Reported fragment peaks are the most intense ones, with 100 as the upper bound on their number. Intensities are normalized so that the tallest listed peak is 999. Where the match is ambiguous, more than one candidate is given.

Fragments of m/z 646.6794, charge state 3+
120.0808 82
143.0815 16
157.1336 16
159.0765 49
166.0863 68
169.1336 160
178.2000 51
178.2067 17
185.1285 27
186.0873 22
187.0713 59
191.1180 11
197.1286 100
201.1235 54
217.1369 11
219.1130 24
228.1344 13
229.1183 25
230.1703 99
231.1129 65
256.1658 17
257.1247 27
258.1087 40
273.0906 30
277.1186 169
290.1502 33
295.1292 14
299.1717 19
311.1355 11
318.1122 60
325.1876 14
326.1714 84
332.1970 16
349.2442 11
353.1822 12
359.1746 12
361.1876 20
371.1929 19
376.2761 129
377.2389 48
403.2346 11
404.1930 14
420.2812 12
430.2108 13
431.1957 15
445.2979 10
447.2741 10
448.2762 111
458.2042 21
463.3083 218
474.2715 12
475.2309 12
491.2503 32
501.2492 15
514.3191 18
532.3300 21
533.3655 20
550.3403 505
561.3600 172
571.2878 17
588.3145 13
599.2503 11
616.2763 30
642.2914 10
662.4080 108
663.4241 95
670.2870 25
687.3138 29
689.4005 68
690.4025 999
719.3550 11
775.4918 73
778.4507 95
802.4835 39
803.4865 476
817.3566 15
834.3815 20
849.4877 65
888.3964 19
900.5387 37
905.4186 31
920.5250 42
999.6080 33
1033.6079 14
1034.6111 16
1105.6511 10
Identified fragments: 376.2761 (y1); 463.3083 (y2); 550.3403 (y3); 663.4241 (y4); 778.4507 (y5); 849.4877 (y6); 920.5250 (y7); 1033.6079 (y8); 187.0713 (b2); 318.1122 (b3); 431.1957 (b4); 616.2763 (b6); 687.3138 (b7); 834.3815 (b8); 905.4186 (b9); 445.2979 (y2-H2O); 532.3300 (y3-H2O); 599.2503 (b6-NH3); 670.2870 (b7-NH3); 817.3566 (b8-NH3); 888.3964 (b9-NH3); 159.0765 (a2); 256.1658 (internal ALA); 257.1247 (internal NAA); 258.1087 (internal AAD); 290.1502 (internal AAF); 299.1717 (internal LNA); 332.1970 (internal FAL); 359.1746 (internal MLN); 361.1876 (internal AAFA); 371.1929 (internal LAAD); 403.2346 (internal AFAL); 404.1930 (internal NAAF); 430.2108 (internal AMLN); 120.0808 (immonium F); 230.1703 (whole tag); 1034.6111 (y8+i)
Candidate: DAMLNAAFALAADISSK[TMT6plex] - 0.99
Formula: C82[13C]4H141N20[15N]O27S; Calculated mass: 1937.0131 Da; Precursor mass error: +1.7 ppm; Matched intensity: 37%; Backbone bonds with an ion: 14 of 16; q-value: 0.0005; From protein: Delta(3,5)-Delta(2,4)-dienoyl-CoA isomerase, mitochondrial (Ech1, O35459); Position in protein: 250-266; Species: Mus musculus; Observed mass: 1937.016 Da

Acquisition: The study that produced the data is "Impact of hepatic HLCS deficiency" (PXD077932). The sample material stems from Mus musculus. Experimental condition: run type: fraction series; material: liver; genotype: Hlcs floxed; time: 24 h fasted; tmt mix: eGFP-injected control and iCre-injected Hlcs liver knockout; fraction: 7. enzyme=trypsin. Spectra were acquired by HCD fragmentation; the instrument was Orbitrap Fusion Lumos.